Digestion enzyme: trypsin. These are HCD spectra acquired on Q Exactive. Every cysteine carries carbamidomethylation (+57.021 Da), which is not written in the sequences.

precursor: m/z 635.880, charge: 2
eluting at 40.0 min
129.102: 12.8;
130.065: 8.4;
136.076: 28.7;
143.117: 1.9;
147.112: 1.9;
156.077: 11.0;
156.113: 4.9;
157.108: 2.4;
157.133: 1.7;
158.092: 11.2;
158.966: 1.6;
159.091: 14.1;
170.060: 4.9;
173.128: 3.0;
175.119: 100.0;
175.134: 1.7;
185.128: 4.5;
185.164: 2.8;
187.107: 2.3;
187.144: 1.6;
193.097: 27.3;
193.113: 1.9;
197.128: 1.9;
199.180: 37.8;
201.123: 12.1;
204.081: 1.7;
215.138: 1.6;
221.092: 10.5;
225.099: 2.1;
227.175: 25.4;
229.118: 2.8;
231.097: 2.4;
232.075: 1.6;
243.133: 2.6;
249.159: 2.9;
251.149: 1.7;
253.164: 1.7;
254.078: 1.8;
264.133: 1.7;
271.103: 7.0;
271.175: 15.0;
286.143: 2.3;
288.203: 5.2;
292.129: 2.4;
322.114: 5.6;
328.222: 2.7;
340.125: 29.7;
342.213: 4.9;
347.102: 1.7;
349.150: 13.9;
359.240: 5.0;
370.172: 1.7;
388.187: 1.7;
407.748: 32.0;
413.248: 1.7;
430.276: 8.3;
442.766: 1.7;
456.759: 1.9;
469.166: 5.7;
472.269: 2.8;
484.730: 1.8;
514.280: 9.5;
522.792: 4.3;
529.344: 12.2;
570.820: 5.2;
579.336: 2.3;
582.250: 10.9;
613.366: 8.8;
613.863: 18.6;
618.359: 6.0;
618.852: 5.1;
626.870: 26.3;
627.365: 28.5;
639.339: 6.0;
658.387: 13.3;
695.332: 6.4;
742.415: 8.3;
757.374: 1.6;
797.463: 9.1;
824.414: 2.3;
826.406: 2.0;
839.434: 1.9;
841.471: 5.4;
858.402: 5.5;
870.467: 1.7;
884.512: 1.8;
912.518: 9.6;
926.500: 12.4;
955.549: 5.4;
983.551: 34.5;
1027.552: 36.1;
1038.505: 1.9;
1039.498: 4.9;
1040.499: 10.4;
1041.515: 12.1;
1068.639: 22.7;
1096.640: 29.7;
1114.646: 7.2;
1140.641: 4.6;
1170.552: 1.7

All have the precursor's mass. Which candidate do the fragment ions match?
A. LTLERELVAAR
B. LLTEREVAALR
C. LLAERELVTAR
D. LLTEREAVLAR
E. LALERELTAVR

B = LLTEREVAALR.

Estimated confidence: secure
Identified fragments: 175.119 = y1, 288.203 = y2, 359.240 = y3, 430.276 = y4, 529.344 = y5, 658.387 = y6, 407.748 = y7²⁺, 472.269 = y8²⁺, 522.792 = y9²⁺, 579.336 = y10²⁺, 227.175 = b2, 328.222 = b3, 613.366 = b5, 742.415 = b6, 841.471 = b7, 912.518 = b8, 456.759 = b8²⁺, 983.551 = b9, 1096.640 = b10, 157.108 = y1-H2O, 158.092 = y1-NH3, 271.175 = y2-NH3, 342.213 = y3-NH3, 413.248 = y4-NH3, 797.463 = y7-NH3, 926.500 = y8-NH3, 1027.552 = y9-NH3, 514.280 = y9-NH3²⁺, 1140.641 = y10-NH3, 570.820 = y10-NH3²⁺, 199.180 = a2, 1068.639 = a10, 626.870 = prec-H2O²⁺, 627.365 = prec-NH3²⁺, 157.133 = internal AL-CO, 185.128 = internal AL, 187.144 = internal LT-CO, 197.128 = internal LT-H2O, 201.123 = internal EV-CO, 215.138 = internal LT, 229.118 = internal EV, 231.097 = internal TE